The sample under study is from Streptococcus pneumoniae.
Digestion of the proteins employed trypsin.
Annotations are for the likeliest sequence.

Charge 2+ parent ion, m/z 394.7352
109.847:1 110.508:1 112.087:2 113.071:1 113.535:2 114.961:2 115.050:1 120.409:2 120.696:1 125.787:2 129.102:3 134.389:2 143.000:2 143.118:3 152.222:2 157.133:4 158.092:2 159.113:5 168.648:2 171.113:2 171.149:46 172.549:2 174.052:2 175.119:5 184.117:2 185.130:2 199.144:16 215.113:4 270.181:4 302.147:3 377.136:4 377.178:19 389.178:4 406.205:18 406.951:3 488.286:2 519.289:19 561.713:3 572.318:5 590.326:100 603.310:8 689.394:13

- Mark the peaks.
  112.09 immonium R-NH3
143.12 int. VA-CO
157.13 int. AL-CO
158.09 y1-NH3
171.11 int. VA
171.15 a2
175.12 y1
185.13 int. AL
199.14 b2
215.11 y2-NH3
270.18 b3
302.15 y3-NH3
389.18 y4-NH3
406.21 y4
519.29 y5
572.32 y6-H2O
590.33 y6
689.39 y7

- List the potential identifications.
  VVALSSGR
Chance of being right: 99%

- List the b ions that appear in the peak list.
  b2 and b3.

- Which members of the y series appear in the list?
  y1, y4, y5, y6 and y7.

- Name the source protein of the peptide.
  FeS assembly protein SufD (sufD, A0A4J1SJ06), residues 271 to 278; the same sequence is also encoded elsewhere (other genes: 1).